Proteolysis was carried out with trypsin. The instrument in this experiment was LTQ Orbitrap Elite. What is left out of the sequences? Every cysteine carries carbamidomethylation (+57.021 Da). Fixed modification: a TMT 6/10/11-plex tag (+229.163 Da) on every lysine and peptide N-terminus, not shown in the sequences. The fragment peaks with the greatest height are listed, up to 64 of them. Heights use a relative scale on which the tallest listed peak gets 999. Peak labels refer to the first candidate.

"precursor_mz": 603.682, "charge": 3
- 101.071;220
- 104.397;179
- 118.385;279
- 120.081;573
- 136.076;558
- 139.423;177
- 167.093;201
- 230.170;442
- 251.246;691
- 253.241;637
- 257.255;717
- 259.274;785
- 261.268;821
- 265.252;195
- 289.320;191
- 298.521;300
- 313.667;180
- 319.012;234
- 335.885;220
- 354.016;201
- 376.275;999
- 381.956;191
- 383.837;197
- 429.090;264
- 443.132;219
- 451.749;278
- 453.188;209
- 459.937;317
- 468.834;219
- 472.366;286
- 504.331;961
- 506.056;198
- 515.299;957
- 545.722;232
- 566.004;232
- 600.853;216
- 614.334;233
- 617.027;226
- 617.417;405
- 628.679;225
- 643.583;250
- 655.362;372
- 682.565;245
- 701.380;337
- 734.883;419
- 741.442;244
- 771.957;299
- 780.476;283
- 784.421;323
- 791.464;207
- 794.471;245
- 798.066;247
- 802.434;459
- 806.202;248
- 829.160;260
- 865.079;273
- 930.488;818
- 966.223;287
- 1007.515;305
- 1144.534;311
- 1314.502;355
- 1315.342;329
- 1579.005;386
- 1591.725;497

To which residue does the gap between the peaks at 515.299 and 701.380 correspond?
The two peaks differ by 186.081; this matches tryptophan (W), residue mass 186.079.

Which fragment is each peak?
376.275,y(1)
504.331,y(2)
617.417,y(3)
780.476,y(4)
515.299,b(3)
701.380,b(4)
802.434,b(5)
930.488,b(6)
784.421,b(5)-H2O
101.071,imm(Q)
136.076,imm(Y)
230.170,tag ion

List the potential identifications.
GIDWTQVYLQK (prob. 0.99)

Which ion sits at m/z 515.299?
m/z 515.299 is assigned as b(3), that is, the first 3 residues (GID), charge 1+.

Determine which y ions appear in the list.
y1, y2, y3 and y4.